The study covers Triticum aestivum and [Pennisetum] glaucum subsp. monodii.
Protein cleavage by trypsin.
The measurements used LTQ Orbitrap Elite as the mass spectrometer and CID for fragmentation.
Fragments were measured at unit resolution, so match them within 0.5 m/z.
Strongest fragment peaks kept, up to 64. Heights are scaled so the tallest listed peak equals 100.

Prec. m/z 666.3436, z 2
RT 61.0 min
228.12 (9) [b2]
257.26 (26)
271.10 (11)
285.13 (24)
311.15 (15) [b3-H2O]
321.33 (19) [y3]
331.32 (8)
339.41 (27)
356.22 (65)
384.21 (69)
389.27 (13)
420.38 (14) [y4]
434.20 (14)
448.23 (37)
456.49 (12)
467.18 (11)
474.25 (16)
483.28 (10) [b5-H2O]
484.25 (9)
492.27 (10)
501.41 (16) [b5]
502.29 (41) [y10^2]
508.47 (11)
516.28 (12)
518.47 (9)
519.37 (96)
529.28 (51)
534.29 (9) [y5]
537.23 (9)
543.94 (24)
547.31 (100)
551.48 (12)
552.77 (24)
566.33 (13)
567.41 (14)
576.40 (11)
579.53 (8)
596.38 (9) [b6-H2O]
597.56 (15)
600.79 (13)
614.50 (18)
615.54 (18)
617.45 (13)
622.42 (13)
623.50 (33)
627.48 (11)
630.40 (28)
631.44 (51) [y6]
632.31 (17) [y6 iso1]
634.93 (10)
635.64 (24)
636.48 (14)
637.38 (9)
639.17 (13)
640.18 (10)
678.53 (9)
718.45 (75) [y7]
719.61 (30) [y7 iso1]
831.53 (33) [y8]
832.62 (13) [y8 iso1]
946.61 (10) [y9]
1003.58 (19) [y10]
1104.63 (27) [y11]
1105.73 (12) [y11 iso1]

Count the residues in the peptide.
13 residues.

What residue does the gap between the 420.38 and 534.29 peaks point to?
They sit 113.91 apart, and that matches asparagine (N) (residue mass 114.04).

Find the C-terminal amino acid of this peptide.
K, that is, lysine.

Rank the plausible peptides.
LNTGDISPNVSSK - high

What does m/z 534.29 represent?
What appears at m/z 534.29 is y5, namely the last 5 residues (NVSSK), charge 1+.

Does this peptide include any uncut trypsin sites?
No.

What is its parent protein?
Sec16 Sec23-binding domain-containing protein (A0A3B6C182, Triticum aestivum), residues 1076 to 1088; number of other genes with the same peptide: 6.

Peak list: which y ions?
y3, y4, y5, y6, y7, y8, y9, y10 and y11.